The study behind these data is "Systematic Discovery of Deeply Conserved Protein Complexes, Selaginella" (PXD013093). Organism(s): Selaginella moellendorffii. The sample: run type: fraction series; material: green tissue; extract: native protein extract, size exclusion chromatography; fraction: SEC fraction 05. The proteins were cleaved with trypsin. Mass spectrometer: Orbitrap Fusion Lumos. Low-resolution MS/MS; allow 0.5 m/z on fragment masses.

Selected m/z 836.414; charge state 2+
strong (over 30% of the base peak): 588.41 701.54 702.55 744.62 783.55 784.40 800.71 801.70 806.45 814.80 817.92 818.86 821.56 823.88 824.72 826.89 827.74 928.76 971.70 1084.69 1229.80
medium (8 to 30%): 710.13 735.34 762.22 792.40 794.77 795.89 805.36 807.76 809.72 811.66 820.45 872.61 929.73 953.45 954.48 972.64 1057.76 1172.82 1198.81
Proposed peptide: AIEEGDEQVLNDAIR (high)
Modified residues: none | Molecular formula: C69H114N20O28 | Bonds covered: 8 of 14 | Precursor neutral mass: 1670.813 Da
Labelled peaks:
mz,ion
588.41,y5
701.54,y6
800.71,y7
928.76,y8
1057.76,y9
1172.82,y10
1229.80,y11
872.61,b8
971.70,b9
1084.69,b10
1198.81,b11
954.48,b9-NH3
744.62,b7 or y13²⁺
702.55,y6+i
801.70,y7+i
929.73,y8+i
972.64,b9+i